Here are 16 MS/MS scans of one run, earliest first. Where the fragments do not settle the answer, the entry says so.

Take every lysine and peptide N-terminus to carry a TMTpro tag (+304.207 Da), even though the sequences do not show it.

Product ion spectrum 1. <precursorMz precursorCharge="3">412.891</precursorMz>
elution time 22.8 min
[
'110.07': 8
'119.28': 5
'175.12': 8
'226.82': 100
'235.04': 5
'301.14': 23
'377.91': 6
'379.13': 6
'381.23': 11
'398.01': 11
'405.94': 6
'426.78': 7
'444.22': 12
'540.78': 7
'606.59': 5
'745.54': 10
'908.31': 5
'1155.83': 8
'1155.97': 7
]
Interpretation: not identified

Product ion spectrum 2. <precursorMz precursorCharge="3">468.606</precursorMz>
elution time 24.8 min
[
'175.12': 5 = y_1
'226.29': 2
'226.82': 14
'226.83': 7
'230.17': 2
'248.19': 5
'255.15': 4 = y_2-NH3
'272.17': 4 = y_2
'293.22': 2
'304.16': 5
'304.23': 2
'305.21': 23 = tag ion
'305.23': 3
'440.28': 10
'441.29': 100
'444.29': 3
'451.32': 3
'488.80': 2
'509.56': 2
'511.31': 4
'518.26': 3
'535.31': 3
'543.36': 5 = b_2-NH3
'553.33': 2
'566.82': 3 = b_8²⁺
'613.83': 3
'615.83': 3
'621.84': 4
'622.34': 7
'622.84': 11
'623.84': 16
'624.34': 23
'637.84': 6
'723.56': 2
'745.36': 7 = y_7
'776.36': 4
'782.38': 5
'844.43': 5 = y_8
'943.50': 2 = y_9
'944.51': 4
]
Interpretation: RVVGSSNQPR (prob. 90%)

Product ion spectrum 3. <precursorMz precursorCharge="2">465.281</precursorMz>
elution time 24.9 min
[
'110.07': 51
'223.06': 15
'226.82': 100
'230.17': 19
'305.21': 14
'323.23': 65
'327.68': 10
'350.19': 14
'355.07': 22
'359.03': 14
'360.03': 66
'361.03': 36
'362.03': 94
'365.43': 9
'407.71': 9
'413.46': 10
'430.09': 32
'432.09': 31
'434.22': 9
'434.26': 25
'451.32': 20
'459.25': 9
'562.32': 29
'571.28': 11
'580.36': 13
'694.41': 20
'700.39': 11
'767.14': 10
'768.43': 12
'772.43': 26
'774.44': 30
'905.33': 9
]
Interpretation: no peptide assigned

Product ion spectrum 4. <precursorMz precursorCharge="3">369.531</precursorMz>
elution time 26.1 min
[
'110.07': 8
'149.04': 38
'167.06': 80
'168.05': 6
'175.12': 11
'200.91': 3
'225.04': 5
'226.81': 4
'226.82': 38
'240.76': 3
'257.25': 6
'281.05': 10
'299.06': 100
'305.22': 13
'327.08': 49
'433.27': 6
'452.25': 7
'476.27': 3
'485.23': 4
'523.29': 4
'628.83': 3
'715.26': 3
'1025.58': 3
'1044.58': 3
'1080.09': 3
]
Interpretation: unidentified

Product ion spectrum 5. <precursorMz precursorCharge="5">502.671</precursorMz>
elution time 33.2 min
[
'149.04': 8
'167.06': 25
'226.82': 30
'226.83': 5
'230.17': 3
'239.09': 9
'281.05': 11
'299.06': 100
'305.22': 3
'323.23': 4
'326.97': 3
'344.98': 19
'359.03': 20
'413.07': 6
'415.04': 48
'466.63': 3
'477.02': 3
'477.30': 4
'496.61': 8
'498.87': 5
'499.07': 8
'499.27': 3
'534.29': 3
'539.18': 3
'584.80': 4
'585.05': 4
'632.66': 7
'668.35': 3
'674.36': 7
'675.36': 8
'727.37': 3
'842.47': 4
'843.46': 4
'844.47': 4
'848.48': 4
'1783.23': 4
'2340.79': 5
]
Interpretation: no confident match

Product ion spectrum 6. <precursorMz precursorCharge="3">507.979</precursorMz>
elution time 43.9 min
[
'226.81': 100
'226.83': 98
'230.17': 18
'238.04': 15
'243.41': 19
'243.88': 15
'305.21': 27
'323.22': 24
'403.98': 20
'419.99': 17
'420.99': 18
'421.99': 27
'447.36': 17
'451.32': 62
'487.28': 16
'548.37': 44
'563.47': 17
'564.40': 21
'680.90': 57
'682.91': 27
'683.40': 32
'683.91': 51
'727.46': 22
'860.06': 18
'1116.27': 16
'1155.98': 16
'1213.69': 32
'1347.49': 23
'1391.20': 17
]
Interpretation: unassigned

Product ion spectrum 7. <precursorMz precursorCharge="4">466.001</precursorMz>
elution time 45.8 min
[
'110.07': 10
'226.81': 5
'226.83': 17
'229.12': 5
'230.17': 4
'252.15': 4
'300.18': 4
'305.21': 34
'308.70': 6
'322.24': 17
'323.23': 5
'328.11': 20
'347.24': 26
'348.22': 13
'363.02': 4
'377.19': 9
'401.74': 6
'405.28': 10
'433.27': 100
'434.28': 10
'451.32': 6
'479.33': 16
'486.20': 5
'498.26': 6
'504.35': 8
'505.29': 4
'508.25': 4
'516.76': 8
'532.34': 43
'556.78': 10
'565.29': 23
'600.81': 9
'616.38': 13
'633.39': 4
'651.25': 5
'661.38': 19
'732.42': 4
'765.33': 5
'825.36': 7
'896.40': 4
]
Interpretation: not identified

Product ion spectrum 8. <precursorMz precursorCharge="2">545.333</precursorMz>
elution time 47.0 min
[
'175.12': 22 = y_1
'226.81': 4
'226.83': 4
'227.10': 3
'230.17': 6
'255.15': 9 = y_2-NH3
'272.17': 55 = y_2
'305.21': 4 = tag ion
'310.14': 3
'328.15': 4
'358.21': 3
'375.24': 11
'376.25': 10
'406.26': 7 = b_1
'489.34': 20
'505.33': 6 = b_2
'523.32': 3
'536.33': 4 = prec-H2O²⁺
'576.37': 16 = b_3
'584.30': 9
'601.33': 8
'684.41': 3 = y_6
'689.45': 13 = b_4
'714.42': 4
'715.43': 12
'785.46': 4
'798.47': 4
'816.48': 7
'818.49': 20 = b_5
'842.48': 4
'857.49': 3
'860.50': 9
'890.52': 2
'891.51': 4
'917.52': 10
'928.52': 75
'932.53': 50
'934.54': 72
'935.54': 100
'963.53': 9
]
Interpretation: TVALEPR (prob. 90%)

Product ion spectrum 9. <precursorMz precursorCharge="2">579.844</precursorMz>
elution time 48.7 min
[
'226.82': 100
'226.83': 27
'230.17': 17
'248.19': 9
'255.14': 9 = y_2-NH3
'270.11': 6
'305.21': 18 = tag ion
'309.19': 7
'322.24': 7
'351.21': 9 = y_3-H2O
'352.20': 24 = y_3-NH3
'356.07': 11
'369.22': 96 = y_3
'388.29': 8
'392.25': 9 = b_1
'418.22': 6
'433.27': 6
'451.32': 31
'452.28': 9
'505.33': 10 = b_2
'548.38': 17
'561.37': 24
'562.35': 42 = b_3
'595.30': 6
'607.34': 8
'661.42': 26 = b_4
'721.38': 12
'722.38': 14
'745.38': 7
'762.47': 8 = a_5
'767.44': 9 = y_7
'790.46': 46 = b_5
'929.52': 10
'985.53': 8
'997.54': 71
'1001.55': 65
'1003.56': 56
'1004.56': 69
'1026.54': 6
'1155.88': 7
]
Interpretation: SLGVEPPR (prob. 75%)

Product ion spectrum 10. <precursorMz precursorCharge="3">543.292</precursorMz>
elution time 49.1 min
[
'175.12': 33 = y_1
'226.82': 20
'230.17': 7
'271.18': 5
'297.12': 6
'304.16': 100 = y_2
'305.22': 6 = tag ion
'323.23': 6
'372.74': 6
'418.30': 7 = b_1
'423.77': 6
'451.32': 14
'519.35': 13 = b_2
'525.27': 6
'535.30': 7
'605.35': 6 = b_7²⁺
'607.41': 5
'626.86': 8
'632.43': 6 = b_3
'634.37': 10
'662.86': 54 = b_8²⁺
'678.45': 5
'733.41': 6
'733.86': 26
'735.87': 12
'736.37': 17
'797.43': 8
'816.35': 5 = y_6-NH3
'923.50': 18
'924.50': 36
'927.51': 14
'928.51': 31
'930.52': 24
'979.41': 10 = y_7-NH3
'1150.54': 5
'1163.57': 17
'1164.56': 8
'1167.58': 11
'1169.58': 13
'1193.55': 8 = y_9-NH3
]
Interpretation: ITIYREEDER (prob. 95%)

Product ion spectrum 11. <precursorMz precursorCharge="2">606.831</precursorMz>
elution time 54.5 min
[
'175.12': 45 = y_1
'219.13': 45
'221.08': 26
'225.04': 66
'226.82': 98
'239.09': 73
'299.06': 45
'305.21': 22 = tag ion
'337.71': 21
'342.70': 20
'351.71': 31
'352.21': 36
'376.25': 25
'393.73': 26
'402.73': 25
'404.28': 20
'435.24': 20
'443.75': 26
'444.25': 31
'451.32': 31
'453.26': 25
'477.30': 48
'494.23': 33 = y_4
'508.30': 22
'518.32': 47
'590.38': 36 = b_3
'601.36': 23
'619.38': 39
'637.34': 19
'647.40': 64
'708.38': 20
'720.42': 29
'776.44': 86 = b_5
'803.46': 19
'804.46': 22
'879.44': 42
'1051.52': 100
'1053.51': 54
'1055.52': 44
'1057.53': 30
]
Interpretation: LTAEGFDR (prob. 60%)

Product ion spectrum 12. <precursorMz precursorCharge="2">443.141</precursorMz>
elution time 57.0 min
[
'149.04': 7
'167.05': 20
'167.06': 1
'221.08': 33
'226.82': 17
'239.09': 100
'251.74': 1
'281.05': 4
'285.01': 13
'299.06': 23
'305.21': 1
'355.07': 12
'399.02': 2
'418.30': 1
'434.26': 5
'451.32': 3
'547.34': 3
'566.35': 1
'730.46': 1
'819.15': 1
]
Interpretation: not identified

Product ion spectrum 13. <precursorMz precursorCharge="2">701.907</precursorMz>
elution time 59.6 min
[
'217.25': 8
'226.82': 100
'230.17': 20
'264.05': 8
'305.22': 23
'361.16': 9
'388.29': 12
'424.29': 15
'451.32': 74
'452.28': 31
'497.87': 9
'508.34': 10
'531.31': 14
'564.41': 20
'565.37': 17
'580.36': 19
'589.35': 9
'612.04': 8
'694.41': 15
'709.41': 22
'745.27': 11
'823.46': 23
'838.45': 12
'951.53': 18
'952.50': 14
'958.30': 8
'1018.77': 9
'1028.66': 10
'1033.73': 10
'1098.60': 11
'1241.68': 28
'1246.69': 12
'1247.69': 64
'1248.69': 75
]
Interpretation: unknown

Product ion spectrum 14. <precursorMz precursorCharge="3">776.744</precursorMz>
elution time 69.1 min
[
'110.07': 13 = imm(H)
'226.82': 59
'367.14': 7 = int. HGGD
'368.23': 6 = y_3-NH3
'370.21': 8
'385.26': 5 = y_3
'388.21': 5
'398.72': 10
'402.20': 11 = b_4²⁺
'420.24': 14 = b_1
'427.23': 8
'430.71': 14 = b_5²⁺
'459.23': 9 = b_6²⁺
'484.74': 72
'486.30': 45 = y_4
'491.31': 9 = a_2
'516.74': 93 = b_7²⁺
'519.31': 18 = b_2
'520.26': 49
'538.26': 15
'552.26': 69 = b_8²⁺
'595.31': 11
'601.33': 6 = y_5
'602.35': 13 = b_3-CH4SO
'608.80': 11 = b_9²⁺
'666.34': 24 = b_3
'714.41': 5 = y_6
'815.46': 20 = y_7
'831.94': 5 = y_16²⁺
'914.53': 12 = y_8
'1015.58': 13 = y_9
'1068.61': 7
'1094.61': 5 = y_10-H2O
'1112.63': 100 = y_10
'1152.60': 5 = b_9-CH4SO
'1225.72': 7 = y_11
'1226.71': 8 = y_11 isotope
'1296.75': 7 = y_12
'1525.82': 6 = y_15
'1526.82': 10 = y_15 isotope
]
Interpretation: DVM[Oxidation]HGGDALPTVTLDTPIR (prob. 99%)

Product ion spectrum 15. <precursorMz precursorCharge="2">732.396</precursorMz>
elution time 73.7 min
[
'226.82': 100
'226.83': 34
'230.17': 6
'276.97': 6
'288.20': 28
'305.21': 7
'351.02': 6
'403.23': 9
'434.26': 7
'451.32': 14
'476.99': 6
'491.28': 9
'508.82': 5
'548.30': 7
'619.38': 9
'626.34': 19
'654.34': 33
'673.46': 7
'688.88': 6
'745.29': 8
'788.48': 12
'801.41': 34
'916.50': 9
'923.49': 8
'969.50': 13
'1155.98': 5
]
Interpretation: unidentified

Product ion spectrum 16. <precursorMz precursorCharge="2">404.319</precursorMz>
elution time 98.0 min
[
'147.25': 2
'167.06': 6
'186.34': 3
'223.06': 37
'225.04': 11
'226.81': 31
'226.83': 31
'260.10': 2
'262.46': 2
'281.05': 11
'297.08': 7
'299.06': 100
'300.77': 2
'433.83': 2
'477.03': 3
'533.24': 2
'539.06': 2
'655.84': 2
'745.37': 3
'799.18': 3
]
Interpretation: none found

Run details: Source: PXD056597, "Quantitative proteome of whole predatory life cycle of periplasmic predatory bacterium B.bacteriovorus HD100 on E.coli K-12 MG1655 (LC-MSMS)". The sample was prepared from Bdellovibrio bacteriovorus HD100. Sample conditions: strain: HD100 and K-12 MG1655; material: cell pellet; genotype: wild type; medium: Ca/HEPES buffer. Cleavage enzyme: trypsin. What were the spectra measured on? Orbitrap Fusion Lumos.